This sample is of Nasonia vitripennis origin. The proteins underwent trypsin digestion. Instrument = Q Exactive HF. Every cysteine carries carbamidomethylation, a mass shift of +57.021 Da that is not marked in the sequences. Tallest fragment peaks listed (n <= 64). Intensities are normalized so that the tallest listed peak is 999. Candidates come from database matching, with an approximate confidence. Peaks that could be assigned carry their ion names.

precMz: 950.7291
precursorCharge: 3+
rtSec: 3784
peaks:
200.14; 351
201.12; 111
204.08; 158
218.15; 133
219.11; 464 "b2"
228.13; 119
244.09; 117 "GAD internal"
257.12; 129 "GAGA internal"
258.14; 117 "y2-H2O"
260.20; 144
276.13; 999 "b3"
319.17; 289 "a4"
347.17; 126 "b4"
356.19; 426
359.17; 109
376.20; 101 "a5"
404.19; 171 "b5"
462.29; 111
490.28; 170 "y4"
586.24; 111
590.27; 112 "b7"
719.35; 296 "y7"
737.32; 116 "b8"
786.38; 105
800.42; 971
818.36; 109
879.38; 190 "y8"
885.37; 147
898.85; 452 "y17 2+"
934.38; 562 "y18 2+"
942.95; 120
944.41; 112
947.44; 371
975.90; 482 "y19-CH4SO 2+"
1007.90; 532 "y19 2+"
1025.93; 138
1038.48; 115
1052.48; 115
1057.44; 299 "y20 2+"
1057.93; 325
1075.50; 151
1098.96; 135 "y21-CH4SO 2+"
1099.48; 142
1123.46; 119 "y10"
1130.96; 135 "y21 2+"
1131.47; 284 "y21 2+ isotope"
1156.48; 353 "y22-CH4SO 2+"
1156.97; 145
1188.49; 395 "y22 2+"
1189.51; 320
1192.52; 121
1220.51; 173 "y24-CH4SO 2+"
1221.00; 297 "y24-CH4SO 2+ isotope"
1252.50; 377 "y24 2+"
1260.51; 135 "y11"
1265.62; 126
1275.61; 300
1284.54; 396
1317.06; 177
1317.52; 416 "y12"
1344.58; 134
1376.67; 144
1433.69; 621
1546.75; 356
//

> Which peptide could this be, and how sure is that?
AFGAGADFVM[Oxidation]AGGM[Oxidation]FAGHDECGGDTIEK (prob. 99%)
Apparently also in the isolation window: NLQLGTSLQM[Oxidation]PLNEEAK (2+, m/z 951.49): y2 = 218.15, b2 = 228.13, b3 = 356.19, y8 = 947.44, y9 = 1075.50, y12 = 1376.67, y13 = 1433.69